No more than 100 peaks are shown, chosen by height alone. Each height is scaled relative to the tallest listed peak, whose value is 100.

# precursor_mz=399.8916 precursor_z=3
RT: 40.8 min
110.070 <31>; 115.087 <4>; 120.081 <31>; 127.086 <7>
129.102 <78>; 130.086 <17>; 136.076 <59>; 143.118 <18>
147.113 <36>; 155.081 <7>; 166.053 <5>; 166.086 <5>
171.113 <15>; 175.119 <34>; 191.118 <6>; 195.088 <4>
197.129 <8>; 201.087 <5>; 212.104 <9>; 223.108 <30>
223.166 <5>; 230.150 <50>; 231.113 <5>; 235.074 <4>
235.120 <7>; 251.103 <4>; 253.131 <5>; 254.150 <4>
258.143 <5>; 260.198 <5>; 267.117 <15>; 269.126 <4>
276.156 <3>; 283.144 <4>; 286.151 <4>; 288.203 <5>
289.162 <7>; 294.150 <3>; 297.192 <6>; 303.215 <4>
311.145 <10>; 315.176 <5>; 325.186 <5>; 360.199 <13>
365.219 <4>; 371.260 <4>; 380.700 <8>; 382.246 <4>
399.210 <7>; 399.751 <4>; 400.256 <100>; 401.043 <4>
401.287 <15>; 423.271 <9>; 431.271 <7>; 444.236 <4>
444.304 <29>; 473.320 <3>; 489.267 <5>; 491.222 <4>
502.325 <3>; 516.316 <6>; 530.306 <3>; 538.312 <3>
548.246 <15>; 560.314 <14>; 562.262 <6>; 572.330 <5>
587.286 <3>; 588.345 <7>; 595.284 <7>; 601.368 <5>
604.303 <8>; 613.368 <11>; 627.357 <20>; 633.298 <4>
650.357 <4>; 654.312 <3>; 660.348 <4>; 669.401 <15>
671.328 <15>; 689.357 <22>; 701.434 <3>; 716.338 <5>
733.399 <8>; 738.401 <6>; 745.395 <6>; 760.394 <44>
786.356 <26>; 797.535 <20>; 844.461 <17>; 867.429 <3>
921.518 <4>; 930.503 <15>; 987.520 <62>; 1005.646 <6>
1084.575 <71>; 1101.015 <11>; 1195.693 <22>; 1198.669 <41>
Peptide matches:
1) LPGGIAEEQKR - 0.99
PTMs: none | Chemical formula: C51H88N16O17 | Backbone bonds with an ion: 10 of 10 | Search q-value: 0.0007 | Observed mass: 1196.653 Da
What each peak is: y_1 at 175.12; int. PGG at 212.10; a_4 at 297.19; y_2 at 303.22; b_4 at 325.19; y_6++ at 380.70; y_3 at 431.27; y_4 at 560.31; y_5 at 689.36; y_6 at 760.39; y_8 at 930.50; y_9 at 987.52; y_10 at 1084.58

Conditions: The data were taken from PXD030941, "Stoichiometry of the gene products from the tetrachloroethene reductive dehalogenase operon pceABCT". Digest: trypsin. The peptides were measured on Orbitrap Exploris 480.